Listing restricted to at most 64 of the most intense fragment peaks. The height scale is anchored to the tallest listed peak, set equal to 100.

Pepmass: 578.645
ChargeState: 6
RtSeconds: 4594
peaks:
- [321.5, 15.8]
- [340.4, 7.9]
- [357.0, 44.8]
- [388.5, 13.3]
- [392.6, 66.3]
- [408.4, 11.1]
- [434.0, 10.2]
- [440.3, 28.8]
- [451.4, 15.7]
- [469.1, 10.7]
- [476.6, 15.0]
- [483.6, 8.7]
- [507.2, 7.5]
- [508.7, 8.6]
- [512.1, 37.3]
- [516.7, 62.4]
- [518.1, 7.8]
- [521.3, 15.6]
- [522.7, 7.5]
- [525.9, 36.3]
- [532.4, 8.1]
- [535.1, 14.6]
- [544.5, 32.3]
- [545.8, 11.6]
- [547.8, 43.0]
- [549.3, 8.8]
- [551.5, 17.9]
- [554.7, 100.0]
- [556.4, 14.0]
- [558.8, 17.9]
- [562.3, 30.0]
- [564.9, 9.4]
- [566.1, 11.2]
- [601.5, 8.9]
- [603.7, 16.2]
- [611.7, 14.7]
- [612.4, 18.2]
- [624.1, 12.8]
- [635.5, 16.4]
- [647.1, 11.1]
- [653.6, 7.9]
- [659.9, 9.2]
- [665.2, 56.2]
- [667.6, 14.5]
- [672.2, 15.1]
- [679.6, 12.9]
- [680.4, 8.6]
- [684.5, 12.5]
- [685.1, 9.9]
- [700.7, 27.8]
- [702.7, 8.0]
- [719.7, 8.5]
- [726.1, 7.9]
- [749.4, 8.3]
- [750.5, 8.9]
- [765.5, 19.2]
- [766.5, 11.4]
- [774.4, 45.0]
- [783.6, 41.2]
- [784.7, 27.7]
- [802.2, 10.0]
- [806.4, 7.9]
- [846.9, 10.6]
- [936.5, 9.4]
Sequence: (tmtpro)-APAPAAPAAAEPQAEAPAAAASSEQSVAVK(tmtpro)E - 90%
Calculated mass: 3465.8237 Da | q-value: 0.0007 | From protein: Brain acid soluble protein 1 (Basp1, Q91XV3) | Taxon: Mus musculus | Measured neutral mass: 3465.826 Da | Order not fixed by the main ion series: A1-A3, P4-A6, P7-Q25, S26-V27, V29-E31
Peak assignments: 340.4: y3^2; 544.5: b3; 562.3: y2-H2O; 679.6: y3; 684.5: y10^2 or a5; 750.5: y4; 765.5: b6-H2O; 766.5: b6-H2O+i; 783.6: b6; 936.5: y6

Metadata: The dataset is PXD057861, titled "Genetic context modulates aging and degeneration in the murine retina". The sample originates from Mus musculus. Sample details: material: retina; mixed conditions: nine mouse strains at 4, 12 and 18 months, both sexes, plus pooled carrier channel. Digestion protease: trypsin. The instrument was Orbitrap Eclipse, and the fragmentation method was CID. The fragment scans are low resolution (about ±0.5 m/z).